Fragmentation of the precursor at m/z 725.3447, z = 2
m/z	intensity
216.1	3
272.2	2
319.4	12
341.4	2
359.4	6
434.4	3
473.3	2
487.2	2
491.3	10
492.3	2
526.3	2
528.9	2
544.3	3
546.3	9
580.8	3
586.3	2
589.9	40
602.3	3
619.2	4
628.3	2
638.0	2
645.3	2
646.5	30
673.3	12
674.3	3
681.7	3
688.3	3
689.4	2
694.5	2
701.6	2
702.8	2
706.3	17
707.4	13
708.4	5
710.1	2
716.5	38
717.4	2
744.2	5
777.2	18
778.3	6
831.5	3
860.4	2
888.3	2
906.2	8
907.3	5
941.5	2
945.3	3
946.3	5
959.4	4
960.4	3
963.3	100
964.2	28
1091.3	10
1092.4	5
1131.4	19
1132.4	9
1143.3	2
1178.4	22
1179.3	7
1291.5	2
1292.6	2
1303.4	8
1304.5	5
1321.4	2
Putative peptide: SAISKGEASQGDGDK, 99%
Modifications: none
Formula: C57H96N18O26
Monoisotopic mass: 1448.6743 Da
Precursor mass error: +0.4 ppm
Explained intensity: 83%
Backbone bonds with an ion: 12 of 14
Protein's organism: Bemisia tabaci
Order not shown by the fragments: G11-D12, G13-D14
Matched peaks:
963.3,y10
589.9,y12++
716.5,prec-H2O++
646.5,y13++
964.2,y10 M+1
1178.4,y12
1131.4,b12
777.2,y8
706.3,y7
673.3,b7
1091.3,y11
491.3,y5
546.3,y11++
1132.4,b12 M+1
1303.4,b14
906.2,y9
1179.3,y12 M+1
778.3,y8 M+1
744.2,b8
907.3,y9 M+1
1304.5,b14 M+1
1092.4,y11 M+1
946.3,y10-NH3
959.4,b10
619.2,y6
945.3,y10-H2O
681.7,y14++
688.3,y7-H2O
674.3,b7 M+1
960.4,b10 M+1
544.3,b6
492.3,y5 M+1
526.3,b6-H2O
487.2,b5

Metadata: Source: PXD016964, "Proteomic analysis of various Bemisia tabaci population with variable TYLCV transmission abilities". The sample material stems from Bemisia tabaci. The sample: material: whole adult insects; medium: cotton seedlings. The digesting enzyme was trypsin. Mass spectrometer used: LTQ Orbitrap Velos. Low-resolution MS/MS; allow 0.5 m/z on fragment masses.